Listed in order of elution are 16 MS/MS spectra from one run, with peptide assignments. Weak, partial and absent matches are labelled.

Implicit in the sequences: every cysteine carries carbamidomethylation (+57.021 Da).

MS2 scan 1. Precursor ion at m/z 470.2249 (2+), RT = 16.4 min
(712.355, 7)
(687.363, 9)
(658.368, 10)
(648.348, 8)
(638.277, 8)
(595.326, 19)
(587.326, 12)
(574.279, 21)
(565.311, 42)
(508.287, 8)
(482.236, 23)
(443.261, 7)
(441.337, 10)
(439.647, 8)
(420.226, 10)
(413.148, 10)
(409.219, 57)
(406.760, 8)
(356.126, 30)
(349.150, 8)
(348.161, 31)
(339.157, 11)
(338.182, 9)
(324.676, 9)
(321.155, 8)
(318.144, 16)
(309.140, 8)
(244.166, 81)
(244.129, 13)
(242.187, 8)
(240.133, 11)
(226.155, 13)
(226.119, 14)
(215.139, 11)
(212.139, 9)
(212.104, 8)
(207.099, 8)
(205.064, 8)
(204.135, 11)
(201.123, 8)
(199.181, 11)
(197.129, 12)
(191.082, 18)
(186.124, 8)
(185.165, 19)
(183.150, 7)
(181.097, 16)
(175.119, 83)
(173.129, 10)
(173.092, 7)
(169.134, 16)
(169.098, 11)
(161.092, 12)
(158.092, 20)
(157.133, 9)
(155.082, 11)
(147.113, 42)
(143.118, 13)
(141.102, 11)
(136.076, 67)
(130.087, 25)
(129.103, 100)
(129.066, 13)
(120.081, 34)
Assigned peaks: 175.12 (y1+); 338.18 (y2+); 409.22 (y3+); 508.29 (y4+); 565.31 (y5+); 712.36 (y6+); 158.09 (y1-NH3+); 321.16 (y2-NH3+); 648.35 (y6-CH4SO+); 348.16 (y6-NH3++); 356.13 (b3-H2O+); 413.15 (b4-H2O+); 136.08 (imm Y)
Best candidate: EPM[Oxidation]GVAYR at M+1, 99%

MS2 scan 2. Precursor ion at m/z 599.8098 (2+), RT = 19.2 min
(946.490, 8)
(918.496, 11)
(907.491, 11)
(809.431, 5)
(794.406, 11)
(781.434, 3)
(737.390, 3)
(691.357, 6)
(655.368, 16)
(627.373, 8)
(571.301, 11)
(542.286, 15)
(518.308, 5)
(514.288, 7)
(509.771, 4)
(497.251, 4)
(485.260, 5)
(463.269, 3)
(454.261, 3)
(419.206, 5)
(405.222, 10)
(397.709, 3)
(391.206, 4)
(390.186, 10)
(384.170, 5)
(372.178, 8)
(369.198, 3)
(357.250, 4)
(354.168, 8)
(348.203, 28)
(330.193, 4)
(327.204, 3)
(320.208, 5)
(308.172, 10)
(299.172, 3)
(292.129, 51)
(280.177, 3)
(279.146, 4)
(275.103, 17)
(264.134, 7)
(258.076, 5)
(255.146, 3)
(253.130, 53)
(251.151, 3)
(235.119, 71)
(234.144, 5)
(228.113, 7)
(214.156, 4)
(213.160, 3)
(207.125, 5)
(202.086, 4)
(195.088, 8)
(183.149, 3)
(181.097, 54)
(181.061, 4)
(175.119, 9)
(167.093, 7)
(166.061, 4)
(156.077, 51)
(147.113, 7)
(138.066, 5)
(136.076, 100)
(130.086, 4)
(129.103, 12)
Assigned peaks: 156.08 (y1+); 253.13 (y2+); 390.19 (y3+); 737.39 (y6+); 369.20 (y6++); 794.41 (y7+); 397.71 (y7++); 907.49 (y8+); 292.13 (b2+); 809.43 (b7+); 405.22 (b7++); 946.49 (b8+); 138.07 (y1-H2O+); 235.12 (y2-H2O+); 372.18 (y3-H2O+); 485.26 (y4-H2O+); 509.77 (y9-NH3++); 275.10 (b2-NH3+); 264.13 (a2+); 781.43 (a7+); 918.50 (a8+); 167.09 (GH-CO internal); 195.09 (GH internal); 251.15 (LH internal); 299.17 (QIG internal); 308.17 (IGH internal); 348.20 (HPL internal); 136.08 (imm Y)
Best candidate: YQIGHPLHPH, 99%

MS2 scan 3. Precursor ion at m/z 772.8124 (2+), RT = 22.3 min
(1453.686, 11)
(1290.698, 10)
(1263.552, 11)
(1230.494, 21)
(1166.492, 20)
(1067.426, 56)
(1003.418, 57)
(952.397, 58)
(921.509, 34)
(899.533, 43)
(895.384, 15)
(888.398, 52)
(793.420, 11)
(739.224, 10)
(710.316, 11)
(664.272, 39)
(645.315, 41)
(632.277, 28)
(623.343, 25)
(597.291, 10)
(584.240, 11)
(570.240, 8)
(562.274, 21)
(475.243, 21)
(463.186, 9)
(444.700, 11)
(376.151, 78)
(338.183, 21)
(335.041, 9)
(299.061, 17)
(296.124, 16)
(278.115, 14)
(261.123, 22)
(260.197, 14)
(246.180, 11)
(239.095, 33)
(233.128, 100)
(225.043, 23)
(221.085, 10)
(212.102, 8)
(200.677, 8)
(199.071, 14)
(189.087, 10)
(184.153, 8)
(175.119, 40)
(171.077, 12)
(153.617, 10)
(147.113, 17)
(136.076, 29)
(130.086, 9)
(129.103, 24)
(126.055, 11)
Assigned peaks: 175.12 (y1+); 338.18 (y2+); 475.24 (y3+); 562.27 (y4+); 895.38 (y7+); 952.40 (y8+); 1067.43 (y9+); 1230.49 (y10+); 664.27 (y11++); 645.32 (y5-CH4SO+); 888.40 (y8-CH4SO+); 1166.49 (y10-CH4SO+); 632.28 (y11-CH4SO++); 199.07 (b2-H2O+); 296.12 (b3-H2O+); 189.09 (a2+); 376.15 (PYD internal); 463.19 (SPYD internal); 136.08 (imm Y)
Best candidate: ESPYDGGEM[Oxidation]SHYR at M+1, 99%

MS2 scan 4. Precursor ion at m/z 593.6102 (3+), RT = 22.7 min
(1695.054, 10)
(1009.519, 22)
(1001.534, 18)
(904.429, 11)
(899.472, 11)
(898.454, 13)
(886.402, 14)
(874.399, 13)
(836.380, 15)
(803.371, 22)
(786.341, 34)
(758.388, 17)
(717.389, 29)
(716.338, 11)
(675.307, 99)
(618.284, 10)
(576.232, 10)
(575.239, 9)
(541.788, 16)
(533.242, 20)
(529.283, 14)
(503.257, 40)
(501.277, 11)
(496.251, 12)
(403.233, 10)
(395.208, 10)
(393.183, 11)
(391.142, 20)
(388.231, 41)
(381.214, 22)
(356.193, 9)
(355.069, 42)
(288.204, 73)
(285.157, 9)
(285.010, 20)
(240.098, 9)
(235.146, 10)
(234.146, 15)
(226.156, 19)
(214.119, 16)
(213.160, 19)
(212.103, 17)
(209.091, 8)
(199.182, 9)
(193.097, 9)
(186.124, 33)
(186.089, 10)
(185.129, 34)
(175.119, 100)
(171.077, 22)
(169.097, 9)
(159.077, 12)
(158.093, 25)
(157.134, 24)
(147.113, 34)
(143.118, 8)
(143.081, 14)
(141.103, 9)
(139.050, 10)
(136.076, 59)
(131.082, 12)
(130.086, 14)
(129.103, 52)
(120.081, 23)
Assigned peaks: 175.12 (y1+); 388.23 (y3+); 503.26 (y4+); 618.28 (y5+); 675.31 (y6+); 803.37 (y7+); 874.40 (y8+); 496.25 (b5+); 716.34 (b7+); 904.43 (b9+); 158.09 (y1-NH3+); 786.34 (y7-NH3+); 393.18 (y7-H2O++); 171.08 (b2-H2O+); 886.40 (b9-H2O+); 136.08 (imm Y)
Best candidate: STAVHGYTSAQGDDNVR at M+1, 99%

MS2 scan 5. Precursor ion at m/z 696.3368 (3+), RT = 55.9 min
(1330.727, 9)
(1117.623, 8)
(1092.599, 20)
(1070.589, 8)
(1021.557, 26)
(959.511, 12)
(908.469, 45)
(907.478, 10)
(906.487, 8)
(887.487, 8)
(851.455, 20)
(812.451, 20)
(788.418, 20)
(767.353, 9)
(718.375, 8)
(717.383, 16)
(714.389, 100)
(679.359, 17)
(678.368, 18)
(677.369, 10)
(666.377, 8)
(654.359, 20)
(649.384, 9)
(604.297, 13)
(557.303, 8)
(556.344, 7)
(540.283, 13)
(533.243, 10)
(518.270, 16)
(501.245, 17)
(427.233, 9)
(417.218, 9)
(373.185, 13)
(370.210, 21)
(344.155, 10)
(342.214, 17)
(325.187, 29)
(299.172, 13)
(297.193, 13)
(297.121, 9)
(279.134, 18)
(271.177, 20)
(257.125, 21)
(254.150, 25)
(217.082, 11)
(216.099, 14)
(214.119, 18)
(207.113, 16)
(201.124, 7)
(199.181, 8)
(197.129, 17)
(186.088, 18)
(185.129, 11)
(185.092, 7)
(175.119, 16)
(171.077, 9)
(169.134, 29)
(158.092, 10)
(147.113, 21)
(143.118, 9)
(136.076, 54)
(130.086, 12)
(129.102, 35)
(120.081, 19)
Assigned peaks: 147.11 (y1+); 604.30 (y5+); 717.38 (y6+); 788.42 (y7+); 887.49 (y8+); 767.35 (b7+); 129.10 (y1-H2O+); 130.09 (y1-NH3+)
Best candidate: MEHQAGINTSEVAIDDQVK at M+2, 85%; something else, 15%

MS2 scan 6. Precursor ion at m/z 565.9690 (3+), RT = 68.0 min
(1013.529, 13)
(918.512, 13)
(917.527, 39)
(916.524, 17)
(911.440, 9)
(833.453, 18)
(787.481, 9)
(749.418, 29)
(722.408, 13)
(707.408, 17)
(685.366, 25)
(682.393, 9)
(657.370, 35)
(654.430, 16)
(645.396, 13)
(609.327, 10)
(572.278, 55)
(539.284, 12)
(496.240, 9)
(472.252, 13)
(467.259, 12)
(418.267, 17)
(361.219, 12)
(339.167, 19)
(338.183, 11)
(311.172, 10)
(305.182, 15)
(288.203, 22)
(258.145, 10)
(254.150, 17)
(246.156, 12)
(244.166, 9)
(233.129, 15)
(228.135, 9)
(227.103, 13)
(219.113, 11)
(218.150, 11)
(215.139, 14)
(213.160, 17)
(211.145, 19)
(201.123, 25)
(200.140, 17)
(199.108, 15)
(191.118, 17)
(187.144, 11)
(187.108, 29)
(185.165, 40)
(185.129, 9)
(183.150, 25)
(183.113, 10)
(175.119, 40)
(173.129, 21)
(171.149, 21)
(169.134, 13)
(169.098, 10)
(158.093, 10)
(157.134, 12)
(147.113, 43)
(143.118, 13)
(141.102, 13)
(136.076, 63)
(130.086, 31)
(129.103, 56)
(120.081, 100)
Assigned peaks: 147.11 (y1+); 218.15 (y2+); 539.28 (y5+); 749.42 (y7+); 572.28 (b5+); 685.37 (b6+); 129.10 (y1-H2O+); 130.09 (y1-NH3+); 200.14 (y2-H2O+); 201.12 (y2-NH3+); 657.37 (a6+); 136.08 (imm Y)
Best candidate: SRDVNIPYPIYSAAK at M+2, 90%

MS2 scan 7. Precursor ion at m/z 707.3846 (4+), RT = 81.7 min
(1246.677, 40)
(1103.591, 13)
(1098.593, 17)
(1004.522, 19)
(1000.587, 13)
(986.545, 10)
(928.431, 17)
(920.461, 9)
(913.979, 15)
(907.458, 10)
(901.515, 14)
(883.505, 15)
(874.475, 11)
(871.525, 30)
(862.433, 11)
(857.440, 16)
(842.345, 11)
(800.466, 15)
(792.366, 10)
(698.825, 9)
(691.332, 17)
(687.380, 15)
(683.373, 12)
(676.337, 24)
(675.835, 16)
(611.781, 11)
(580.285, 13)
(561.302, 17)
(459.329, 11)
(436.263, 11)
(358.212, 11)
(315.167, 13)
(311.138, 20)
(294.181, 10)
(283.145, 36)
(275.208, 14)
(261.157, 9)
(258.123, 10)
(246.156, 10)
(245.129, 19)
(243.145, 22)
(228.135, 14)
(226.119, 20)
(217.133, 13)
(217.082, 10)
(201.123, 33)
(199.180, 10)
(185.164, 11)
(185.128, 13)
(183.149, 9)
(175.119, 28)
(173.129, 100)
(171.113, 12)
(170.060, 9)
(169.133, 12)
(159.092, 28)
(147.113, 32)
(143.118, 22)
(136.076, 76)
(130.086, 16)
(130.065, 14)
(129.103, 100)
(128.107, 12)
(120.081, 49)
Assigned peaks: 147.11 (y1+); 275.21 (y2+); 459.33 (y4+); 871.53 (y8+); 436.26 (y8++); 986.55 (y9+); 1246.68 (y11+); 857.44 (y15++); 913.98 (y16++); 201.12 (b2+); 315.17 (b3+); 687.38 (b6+); 800.47 (b7+); 901.52 (b8+); 1000.59 (b9+); 129.10 (y1-H2O+); 130.09 (y1-NH3+); 683.37 (y12-H2O++); 883.51 (b8-H2O+); 173.13 (a2+); 143.12 (VA-CO internal); 171.11 (VA internal); 185.13 (AL internal); 217.08 (DT internal); 217.13 (PF-CO internal); 228.14 (IN internal); 243.15 (NK internal); 245.13 (PF internal); 358.21 (PFI internal); 120.08 (imm F); 136.08 (imm Y)
Best candidate: SINKPFITVLN[Deamidated]SQHPYDPDTVALKK, 45%; SINKPFITVLNSQHPYDPDTVALKK at M+1, 35%; SINKPFITVLNSQ[Deamidated]HPYDPDTVALKK, 10%

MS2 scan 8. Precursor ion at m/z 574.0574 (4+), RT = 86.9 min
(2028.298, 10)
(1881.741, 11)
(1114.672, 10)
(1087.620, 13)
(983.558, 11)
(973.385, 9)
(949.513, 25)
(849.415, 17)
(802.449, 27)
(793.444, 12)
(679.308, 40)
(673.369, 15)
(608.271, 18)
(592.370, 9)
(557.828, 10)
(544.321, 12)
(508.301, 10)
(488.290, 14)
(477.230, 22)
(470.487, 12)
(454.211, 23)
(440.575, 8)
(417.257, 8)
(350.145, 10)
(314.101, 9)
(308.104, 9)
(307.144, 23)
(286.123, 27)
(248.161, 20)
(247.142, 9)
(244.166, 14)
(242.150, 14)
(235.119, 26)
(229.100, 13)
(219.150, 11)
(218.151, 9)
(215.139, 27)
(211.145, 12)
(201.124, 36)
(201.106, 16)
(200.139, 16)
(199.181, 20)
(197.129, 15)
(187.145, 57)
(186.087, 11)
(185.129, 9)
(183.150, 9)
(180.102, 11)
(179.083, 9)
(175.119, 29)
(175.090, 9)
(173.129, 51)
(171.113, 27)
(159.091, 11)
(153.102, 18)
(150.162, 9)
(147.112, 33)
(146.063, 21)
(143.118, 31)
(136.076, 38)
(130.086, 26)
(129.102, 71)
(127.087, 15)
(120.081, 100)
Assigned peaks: 147.11 (y1+); 248.16 (y2+); 477.23 (y4+); 608.27 (y5+); 679.31 (y6+); 849.42 (y8+); 215.14 (b2+); 508.30 (b9++); 1114.67 (b10+); 129.10 (y1-H2O+); 130.09 (y1-NH3+); 197.13 (b2-H2O+); 187.15 (a2+); 242.15 (GIA internal); 286.12 (PMG internal); 350.15 (PHD internal); 673.37 (PHDPLL internal)
Best candidate: TIKPHDPLLVTPMGIAMNDTK at M+1, 90%

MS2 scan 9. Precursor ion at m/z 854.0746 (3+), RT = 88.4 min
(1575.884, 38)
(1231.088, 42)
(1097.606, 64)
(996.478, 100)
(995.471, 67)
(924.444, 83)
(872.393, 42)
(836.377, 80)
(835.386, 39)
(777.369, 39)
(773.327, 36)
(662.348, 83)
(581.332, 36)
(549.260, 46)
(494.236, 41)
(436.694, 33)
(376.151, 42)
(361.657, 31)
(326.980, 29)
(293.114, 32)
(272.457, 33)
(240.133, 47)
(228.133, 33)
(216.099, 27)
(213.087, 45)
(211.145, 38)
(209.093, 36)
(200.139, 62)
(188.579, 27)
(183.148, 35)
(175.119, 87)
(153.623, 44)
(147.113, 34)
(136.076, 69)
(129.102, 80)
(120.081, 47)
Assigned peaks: 175.12 (y1+); 549.26 (y5+); 662.35 (y6+); 777.37 (y7+); 924.44 (y8+); 995.47 (y9+); 494.24 (b9++); 773.33 (b7-H2O+); 872.39 (b8-H2O+); 120.08 (imm F); 136.08 (imm Y); 996.48 (y9+ isotope)
Best candidate: EHNHSVSVPIYETAAFDLGSTER at M+1, 90%

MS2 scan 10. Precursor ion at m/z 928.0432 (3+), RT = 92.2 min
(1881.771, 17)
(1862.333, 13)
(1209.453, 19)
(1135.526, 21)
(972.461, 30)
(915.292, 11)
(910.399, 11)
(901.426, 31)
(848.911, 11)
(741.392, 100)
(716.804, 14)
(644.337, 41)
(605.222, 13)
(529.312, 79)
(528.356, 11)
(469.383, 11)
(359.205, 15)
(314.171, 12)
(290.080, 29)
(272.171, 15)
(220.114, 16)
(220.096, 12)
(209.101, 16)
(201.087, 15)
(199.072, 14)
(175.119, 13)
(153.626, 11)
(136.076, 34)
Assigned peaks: 175.12 (y1+); 272.17 (y2+); 359.21 (y3+); 529.31 (y5+); 644.34 (y6+); 741.39 (y7+); 901.43 (y8+); 972.46 (y9+); 1135.53 (y10+); 201.09 (b2+); 314.17 (b3+); 1209.45 (b10+); 290.08 (CE internal); 136.08 (imm Y)
Best candidate: EAIMCCQCGVCEM[Oxidation]YACPN[Deamidated]GLSPR at M+2, 90%

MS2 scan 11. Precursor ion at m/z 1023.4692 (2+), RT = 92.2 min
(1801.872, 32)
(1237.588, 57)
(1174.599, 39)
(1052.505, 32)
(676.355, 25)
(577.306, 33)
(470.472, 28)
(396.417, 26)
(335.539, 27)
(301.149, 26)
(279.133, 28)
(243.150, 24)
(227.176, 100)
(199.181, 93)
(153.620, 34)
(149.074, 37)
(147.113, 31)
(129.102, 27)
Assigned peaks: 147.11 (y1+); 577.31 (y5+); 1052.51 (y9+); 1237.59 (y11+); 227.18 (b2+); 129.10 (y1-H2O+); 199.18 (a2+)
Best candidate: IIMCSAMGQQTM[Oxidation]VMDAIK at M+2, 80%; IIMCSAMGQQTMVM[Oxidation]DAIK at M+2, 5%; something else, 15%

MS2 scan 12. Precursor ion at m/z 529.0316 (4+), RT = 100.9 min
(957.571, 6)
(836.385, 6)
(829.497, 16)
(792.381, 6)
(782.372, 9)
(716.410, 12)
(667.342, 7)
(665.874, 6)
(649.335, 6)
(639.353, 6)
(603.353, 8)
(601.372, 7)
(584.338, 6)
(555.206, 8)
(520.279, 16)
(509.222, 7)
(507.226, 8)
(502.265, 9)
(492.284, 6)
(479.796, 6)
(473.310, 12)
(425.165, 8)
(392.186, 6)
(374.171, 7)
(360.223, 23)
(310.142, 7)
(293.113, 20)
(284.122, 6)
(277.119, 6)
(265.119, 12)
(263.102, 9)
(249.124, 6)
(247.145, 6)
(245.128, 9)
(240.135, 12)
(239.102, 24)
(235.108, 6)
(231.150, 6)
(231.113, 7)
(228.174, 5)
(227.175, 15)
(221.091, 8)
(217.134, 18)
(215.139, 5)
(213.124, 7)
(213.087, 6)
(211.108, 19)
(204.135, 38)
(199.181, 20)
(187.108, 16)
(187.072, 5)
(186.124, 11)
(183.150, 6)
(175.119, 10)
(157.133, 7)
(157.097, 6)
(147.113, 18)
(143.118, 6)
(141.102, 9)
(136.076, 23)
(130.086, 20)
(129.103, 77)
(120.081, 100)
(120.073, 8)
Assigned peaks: 147.11 (y1+); 204.14 (y2+); 360.22 (y4+); 473.31 (y5+); 601.37 (y6+); 957.57 (y9+); 665.87 (y12++); 228.17 (b2+); 520.28 (b4+); 667.34 (b5+); 782.37 (b6+); 129.10 (y1-H2O+); 130.09 (y1-NH3+); 186.12 (y2-H2O+); 187.11 (y2-NH3+); 584.34 (y6-NH3+); 502.27 (b4-H2O+); 649.34 (b5-H2O+); 492.28 (a4+); 639.35 (a5+); 157.10 (GV internal); 213.09 (DP internal); 217.13 (PF-CO internal); 235.11 (FD-CO internal); 245.13 (PF internal); 249.12 (EF-CO internal); 263.10 (FD internal); 265.12 (YE-CO internal); 277.12 (EF internal); 293.11 (YE internal); 374.17 (PFE internal); 392.19 (VYE internal); 507.23 (FDPF internal); 555.21 (YEFD internal); 120.08 (imm F); 136.08 (imm Y)
Best candidate: KVYEFDPFEKLDQIGVGK at M+1, 99%

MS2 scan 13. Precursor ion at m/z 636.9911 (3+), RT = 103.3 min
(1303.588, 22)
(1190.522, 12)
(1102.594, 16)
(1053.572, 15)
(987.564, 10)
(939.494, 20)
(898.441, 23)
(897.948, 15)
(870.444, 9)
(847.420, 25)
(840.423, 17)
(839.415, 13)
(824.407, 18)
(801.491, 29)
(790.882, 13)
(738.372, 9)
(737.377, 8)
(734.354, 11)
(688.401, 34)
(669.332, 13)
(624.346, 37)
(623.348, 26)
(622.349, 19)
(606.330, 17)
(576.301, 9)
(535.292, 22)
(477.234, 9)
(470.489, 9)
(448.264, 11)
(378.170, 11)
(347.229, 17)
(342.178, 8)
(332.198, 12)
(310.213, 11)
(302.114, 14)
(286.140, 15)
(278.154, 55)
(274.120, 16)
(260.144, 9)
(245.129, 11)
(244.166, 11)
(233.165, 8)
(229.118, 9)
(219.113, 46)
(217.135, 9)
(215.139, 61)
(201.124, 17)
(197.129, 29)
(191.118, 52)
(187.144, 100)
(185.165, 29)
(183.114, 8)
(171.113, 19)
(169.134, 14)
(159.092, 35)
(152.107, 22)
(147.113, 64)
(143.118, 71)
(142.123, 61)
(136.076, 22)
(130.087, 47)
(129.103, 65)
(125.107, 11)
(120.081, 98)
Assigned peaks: 147.11 (y1+); 278.15 (y2+); 448.26 (y4+); 535.29 (y5+); 606.33 (y6+); 737.38 (y7+); 824.41 (y8+); 477.23 (y9++); 669.33 (y12++); 790.88 (y14++); 847.42 (y15++); 897.95 (y16++); 215.14 (b2+); 129.10 (y1-H2O+); 130.09 (y1-NH3+); 260.14 (y2-H2O+); 197.13 (b2-H2O+); 310.21 (b3-H2O+); 187.14 (a2+)
Best candidate: LTLNEN[Deamidated]RIESMASGLMK at M+1, 85%; LTLN[Deamidated]ENRIESMASGLMK at M+1, 5%

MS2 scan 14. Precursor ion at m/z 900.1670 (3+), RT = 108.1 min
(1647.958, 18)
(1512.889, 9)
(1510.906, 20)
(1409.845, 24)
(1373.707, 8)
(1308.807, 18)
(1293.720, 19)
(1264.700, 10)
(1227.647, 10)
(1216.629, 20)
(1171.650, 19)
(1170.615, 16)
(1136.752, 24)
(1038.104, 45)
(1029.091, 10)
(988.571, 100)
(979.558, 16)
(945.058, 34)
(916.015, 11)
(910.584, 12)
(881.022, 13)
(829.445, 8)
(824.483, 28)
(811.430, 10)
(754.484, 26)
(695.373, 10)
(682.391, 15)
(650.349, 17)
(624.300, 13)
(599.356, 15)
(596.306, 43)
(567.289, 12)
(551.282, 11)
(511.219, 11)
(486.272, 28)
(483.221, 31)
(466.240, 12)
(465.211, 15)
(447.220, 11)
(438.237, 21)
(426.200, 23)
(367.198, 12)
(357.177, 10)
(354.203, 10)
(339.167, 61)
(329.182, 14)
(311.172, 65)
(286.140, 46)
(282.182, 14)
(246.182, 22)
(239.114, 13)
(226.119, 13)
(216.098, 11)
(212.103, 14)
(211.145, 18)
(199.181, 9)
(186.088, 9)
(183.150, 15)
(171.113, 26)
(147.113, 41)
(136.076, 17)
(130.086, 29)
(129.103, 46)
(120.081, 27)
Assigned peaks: 147.11 (y1+); 246.18 (y2+); 754.48 (y7+); 910.58 (y8+); 1136.75 (y10+); 1308.81 (y12+); 1409.85 (y13+); 1510.91 (y14+); 1647.96 (y15+); 824.48 (y15++); 881.02 (y16++); 945.06 (y18++); 988.57 (y19++); 1038.10 (y20++); 1264.70 (y25++); 171.11 (b2+); 286.14 (b3+); 357.18 (b4+); 511.22 (b6+); 624.30 (b7+); 1170.62 (b24++); 129.10 (y1-H2O+); 130.09 (y1-NH3+); 979.56 (y19-H2O++); 1029.09 (y20-H2O++); 339.17 (b4-H2O+); 329.18 (a4+); 483.22 (a6+); 596.31 (a7+); 216.10 (SGA internal); 239.11 (HT internal); 367.20 (D[Dehydrated]GLV internal)
Best candidate: LGDAD[Dehydrated]GLVSGAIHTTGDLLRPGLQIVK, 85%; something else, 15%

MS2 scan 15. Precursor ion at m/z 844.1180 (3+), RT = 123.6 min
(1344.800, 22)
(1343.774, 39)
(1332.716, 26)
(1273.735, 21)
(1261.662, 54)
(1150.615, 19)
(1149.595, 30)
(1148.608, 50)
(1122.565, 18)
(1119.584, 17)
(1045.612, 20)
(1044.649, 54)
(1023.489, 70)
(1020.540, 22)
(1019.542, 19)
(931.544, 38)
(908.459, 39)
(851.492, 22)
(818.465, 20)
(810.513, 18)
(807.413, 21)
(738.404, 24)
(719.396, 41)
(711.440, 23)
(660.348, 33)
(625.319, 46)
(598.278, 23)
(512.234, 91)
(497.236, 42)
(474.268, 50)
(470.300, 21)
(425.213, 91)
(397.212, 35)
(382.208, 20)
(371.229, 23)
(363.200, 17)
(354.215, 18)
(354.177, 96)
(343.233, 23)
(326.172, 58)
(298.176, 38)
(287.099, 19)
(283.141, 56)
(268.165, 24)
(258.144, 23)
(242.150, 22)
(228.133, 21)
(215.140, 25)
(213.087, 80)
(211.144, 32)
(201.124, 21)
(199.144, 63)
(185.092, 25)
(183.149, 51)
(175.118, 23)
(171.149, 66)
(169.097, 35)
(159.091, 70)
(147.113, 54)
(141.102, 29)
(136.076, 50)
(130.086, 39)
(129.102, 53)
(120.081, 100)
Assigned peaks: 147.11 (y1+); 474.27 (y4+); 660.35 (y5+); 807.41 (y6+); 908.46 (y7+); 1023.49 (y8+); 1122.57 (y9+); 199.14 (b2+); 470.30 (b5+); 711.44 (b8+); 810.51 (b9+); 129.10 (y1-H2O+); 130.09 (y1-NH3+); 171.15 (a2+); 228.13 (GLG internal); 242.15 (LGA internal); 268.17 (PLG internal); 287.10 (GND internal); 298.18 (VTP internal); 371.23 (VITG internal); 382.21 (PLGN internal); 497.24 (PLGND internal); 120.08 (imm F); 159.09 (imm W)
Best candidate: VVITGLGAVTPLGNDVDTFWNNVK at M+1, 90%

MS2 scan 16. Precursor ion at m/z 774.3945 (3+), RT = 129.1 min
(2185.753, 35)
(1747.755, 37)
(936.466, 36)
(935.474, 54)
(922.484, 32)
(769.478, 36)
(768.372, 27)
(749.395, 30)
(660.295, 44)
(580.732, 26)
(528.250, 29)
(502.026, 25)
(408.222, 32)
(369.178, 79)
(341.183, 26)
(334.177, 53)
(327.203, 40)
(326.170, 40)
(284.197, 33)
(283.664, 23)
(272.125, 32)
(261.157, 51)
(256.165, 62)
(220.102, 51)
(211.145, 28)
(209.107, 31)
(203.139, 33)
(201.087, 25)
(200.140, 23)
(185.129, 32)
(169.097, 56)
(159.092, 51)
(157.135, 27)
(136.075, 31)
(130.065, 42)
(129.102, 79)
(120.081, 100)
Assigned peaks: 261.16 (y2+); 408.22 (y3+); 749.40 (y6+); 935.47 (y7+); 256.17 (b3+); 327.20 (b4+); 129.10 (y1-H2O+); 284.20 (IAV internal); 120.08 (imm F); 159.09 (imm W)
Best candidate: AAIAVEGSGWCALVWNNIFNK at M+1, 90%

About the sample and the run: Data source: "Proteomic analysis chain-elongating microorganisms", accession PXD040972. Recorded for this sample: organism: Clostridium kluyveri-dominated enrichment culture; material: cell pellet; medium: mineral medium. Proteins were proteolysed with trypsin. Fragmentation by HCD; spectra measured on Q Exactive.